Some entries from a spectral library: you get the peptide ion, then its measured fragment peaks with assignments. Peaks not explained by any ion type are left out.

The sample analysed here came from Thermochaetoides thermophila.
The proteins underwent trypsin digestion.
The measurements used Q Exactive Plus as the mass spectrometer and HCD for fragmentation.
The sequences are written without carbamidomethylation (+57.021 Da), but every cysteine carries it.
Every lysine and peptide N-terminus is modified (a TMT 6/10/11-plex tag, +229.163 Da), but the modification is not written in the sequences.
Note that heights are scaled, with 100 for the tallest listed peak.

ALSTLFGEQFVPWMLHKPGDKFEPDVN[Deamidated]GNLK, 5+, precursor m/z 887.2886
120.080 [46] immonium F
187.071 [17] internal GE
230.170 [18] intact tag
284.138 [8] internal PW
315.128 [9] internal GEQ
334.138 [7] internal FGE
376.275 [14] y1
462.196 [10] internal FGEQ
584.358 [11] b4-H2O
602.370 [28] b4
660.423 [31] y4
687.459 [8] a5
715.454 [62] b5
775.451 [16] y5
860.486 [14] y11^2
862.523 [36] b6
866.159 [7] y17^3
874.519 [19] y6
919.544 [27] b7
995.036 [39] y14^2
1004.217 [100] y20^3
1022.580 [15] internal PWMLHK
1037.238 [17] y21^3
1048.585 [26] b8
1086.259 [8] y22^3
1086.596 [33] y8
1173.665 [9] y15^2
Posterior probability: 0.99

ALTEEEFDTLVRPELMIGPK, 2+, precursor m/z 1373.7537
230.169 [100] intact tag
273.211 [21] a1
301.206 [50] b1
376.275 [26] y1
414.290 [27] b2
470.310 [11] internal TLVR
473.326 [50] y2
515.337 [21] b3
530.349 [71] y3
643.434 [15] y4
644.383 [23] b4
773.423 [25] b5
791.980 [45] y12^2
887.554 [12] y6
902.463 [34] b6
923.036 [12] y14^2
1052.068 [13] y16^2
1113.654 [32] y8
1164.555 [45] b8
1223.664 [12] y19^2
1265.603 [15] b9
1364.753 [26] precursor-H2O^2
1365.248 [66] precursor-NH3^2
1582.943 [25] y12
Posterior probability: 0.99

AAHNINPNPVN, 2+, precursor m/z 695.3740
110.071 [10] immonium H
169.133 [28] internal PV-CO
197.128 [41] internal PV
212.102 [36] internal NP
230.170 [27] intact tag
309.155 [10] internal PNP
312.154 [9] y3-NH3
329.181 [52] y3
368.718 [26] b5^2
372.244 [9] b2
417.226 [9] b6-NH3^2
425.739 [80] b6^2
474.265 [22] b7^2
481.307 [10] a3
509.307 [19] b3
522.773 [25] b8-NH3^2
531.286 [42] b8^2
540.276 [10] y5
579.815 [16] b9^2
623.345 [48] b4
708.435 [14] a5
736.429 [49] b5
822.476 [8] a6
833.446 [12] b6-NH3
850.471 [100] b6
1044.542 [9] b8-NH3
1061.566 [48] b8
Posterior probability: 0.99

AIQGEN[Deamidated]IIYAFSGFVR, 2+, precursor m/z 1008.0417
120.080 [31] immonium F
136.075 [15] immonium Y
175.118 [36] y1
230.170 [100] intact tag
273.211 [28] a1
301.206 [88] b1
386.296 [23] a2
414.290 [61] b2
542.348 [38] b3
728.412 [19] b5
783.416 [19] y7
843.440 [67] b6
946.472 [23] y8
956.524 [41] b7
999.039 [18] precursor-H2O^2
999.533 [32] precursor-NH3^2
1059.565 [19] y9
1069.609 [36] b8
1172.643 [49] y10
1232.673 [14] b9
1287.668 [23] y11
1303.701 [17] b10
1473.730 [35] y13
1584.766 [12] y14-NH3
1601.799 [14] y14
1602.795 [16] y14+i
1714.871 [14] y15
Posterior probability: 0.99